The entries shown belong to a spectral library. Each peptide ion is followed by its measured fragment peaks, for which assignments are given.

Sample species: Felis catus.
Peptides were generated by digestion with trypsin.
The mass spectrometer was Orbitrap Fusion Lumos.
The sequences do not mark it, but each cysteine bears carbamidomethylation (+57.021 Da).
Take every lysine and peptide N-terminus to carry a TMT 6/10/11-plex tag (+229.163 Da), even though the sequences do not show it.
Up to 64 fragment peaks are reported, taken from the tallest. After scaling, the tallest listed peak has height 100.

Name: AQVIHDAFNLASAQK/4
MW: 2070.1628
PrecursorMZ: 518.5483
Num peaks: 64
101.071 2 immonium Q
110.071 5 immonium H
120.081 4 immonium F
159.076 3 internal AS
178.239 2
212.103 2
230.170 7 whole tag
243.665 5
244.157 6 y2-NH3²⁺
252.671 2 y2²⁺
253.093 3 internal HD
262.119 2 internal FN
279.676 1 y3-NH3²⁺
288.189 2 y3²⁺
301.207 2 b1
324.130 2 internal HDA
376.276 34 y1
389.742 8 b5²⁺
411.263 2
414.291 4
429.266 4 b2
447.256 42 b6²⁺
468.776 5
473.329 1
482.774 53 b7²⁺
486.323 2 y2-H2O
487.308 14 y2-NH3
500.341 1 a3
504.334 31 y2
507.952 2
528.334 13 b3
533.306 3
542.311 14
547.303 2 b8-H2O²⁺
556.309 30 b8²⁺
575.371 12 y3
585.242 2
590.820 9
599.333 15
604.325 2 b9-H2O²⁺
604.821 3 b9-NH3²⁺
612.831 2
613.330 100 b9²⁺
614.441 2
641.418 20 b4
644.392 2 y4-H2O
645.378 2 y4-NH3
647.362 2
655.874 6
661.361 1 b10-NH3²⁺
662.403 33 y4
669.872 25 b10²⁺
698.326 2
705.390 2 b11²⁺
715.430 2 y5-H2O
731.388 2
733.439 3 y5
739.902 4 b12-H2O²⁺
778.477 4 b5
799.506 1
800.506 2
893.504 3 b6
964.540 2 b7
1111.607 2 b8
Estimated probability: 0.99

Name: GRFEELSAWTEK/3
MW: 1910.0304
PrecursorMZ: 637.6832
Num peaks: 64
105.595 9
110.071 22
120.080 19 immonium F
147.112 8
147.164 8
149.162 8
151.060 8
152.580 8
158.092 9
159.091 39 immonium W
167.955 8
174.341 10
175.118 13
178.238 17
226.118 9
230.169 100 whole tag
237.044 10
248.179 10
292.342 10
301.242 20
329.236 15
368.220 11
376.273 84 y1
404.741 11
410.729 15
424.724 26 b5²⁺
431.234 23
436.736 34
437.237 39
442.248 21
443.293 10 b2
444.263 59
505.316 30 y2
524.782 24 b7²⁺
536.302 27
546.306 12
557.798 16
558.301 31
560.301 34 b8²⁺
572.298 14
606.363 56 y3
616.366 17
617.838 11
631.680 28 precursor-H2O³⁺
652.384 11
653.342 14 b9²⁺
730.378 17
768.383 13 b11²⁺
792.445 21 y4
796.451 17
831.486 72
843.461 17
844.471 19
863.476 12 y5
877.454 59
878.961 74
930.614 13
985.560 14
1102.564 13 b8-NH3
1117.571 19
1117.696 20
1119.604 22 b8
1120.705 14
1799.230 12
Estimated probability: 0.99

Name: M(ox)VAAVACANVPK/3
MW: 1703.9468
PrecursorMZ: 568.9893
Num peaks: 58
100.748 1
110.071 10
116.016 2
118.046 2
120.080 2
133.042 11 immonium C(cam)
136.075 3
136.247 2
136.519 2
152.793 2
175.082 2
175.118 3
196.790 2
203.724 3
204.080 3 internal AC-CO
230.170 23 whole tag
232.074 7 internal AC
237.168 8 y2²⁺
240.133 3
264.603 3
276.137 3
294.504 3
309.678 5
321.632 2
346.118 3 internal CAN
359.211 8
376.275 29 y1
377.205 4 b1
394.730 7
429.241 4
442.322 3
452.158 2
473.328 100 y2
475.343 5
529.353 3
537.348 5
547.313 4 b3
554.349 6 b4-CH4SO
572.397 5 y3
584.819 4
589.386 3
595.361 4
600.392 4
618.347 31 b4
653.415 6 b5-CH4SO
676.415 5
717.415 29 b5
724.453 9 b6-CH4SO
773.961 4
774.460 11
786.454 5
788.452 23 b6
803.477 4
857.474 7
884.484 5 b7-CH4SO
948.484 4 b7
1133.559 6 b9
1574.019 3
Estimated probability: 0.99